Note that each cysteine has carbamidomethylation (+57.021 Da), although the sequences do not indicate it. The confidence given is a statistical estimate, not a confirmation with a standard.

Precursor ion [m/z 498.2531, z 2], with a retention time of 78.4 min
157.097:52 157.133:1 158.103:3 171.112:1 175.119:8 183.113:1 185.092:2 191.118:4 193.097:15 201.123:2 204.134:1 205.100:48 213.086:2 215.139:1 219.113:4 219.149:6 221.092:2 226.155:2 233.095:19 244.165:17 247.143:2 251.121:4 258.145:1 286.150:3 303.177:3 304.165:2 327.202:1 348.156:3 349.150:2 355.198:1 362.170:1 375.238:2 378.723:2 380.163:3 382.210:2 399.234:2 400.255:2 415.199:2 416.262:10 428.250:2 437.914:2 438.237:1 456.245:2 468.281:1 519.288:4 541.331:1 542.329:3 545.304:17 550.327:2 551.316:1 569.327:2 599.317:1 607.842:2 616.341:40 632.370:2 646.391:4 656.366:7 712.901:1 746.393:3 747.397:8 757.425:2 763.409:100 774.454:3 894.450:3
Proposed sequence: TMFAELQR - 99%
Modified residues: none; Calculated monoisotopic mass: 994.4906 Da; Precursor error: +1.0 ppm; Matched intensity: 59%; Bond coverage: 7 of 7; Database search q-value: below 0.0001; Species: Aquifex aeolicus
Peak identities: 175.119 is y1, 191.118 is FA-CO internal, 205.100 is a2, 219.113 is FA internal, 233.095 is b2, 286.150 is y2-NH3, 303.177 is y2, 348.156 is FAE internal, 380.163 is b3, 382.210 is y6²⁺, 399.234 is y3-NH3, 416.262 is y3, 545.304 is y4, 599.317 is y5-NH3, 616.341 is y5, 763.409 is y6, 894.450 is y7

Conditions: The sample was obtained from Aquifex aeolicus. Sample details: strain: VF5; material: cells; medium: SME mineral medium with thiosulfate under H2/CO2; time: late exponential phase; extract: total protein extract (5% SDS), S-Trap digestion. Digestion enzyme: trypsin. Spectra from Q Exactive, fragmentation method HCD.